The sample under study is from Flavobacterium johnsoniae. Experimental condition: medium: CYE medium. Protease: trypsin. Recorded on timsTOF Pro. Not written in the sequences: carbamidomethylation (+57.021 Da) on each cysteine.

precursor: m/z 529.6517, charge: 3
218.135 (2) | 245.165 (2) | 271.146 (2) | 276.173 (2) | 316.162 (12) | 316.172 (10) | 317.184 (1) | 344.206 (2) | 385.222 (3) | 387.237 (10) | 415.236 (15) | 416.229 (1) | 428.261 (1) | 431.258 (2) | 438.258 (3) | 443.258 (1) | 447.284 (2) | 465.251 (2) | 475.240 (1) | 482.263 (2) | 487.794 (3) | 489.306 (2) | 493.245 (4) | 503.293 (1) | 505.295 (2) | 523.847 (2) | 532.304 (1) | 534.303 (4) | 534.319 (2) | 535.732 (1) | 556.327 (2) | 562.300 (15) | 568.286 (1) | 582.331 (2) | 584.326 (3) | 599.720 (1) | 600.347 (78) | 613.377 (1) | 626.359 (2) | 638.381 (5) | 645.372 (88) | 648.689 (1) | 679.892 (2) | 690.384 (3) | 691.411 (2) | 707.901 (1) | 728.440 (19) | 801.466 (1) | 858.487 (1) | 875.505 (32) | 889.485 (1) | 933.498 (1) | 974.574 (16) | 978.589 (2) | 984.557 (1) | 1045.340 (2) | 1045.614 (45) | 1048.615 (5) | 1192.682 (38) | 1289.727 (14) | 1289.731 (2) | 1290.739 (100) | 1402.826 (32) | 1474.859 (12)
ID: LAIPFAVFKPTGLGR (high, 99%)
PTMs: none
Matched intensity: 63%
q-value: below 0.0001
Measured neutral mass: 1585.933 Da
Peak assignments: 503.293: y5, 600.347: y6, 728.440: y7, 875.505: y8, 438.258: y8(2+), 974.574: y9, 487.794: y9(2+), 1045.614: y10, 1192.682: y11, 1289.731: y12, 645.372: y12(2+), 1402.826: y13, 613.377: b6, 385.222: y4-NH3, 582.331: y6-H2O, 858.487: y8-NH3, 534.319: b10-NH3(2+), 415.236: int(PFAV), 465.251: int(FAVF), 562.300: int(PFAVF)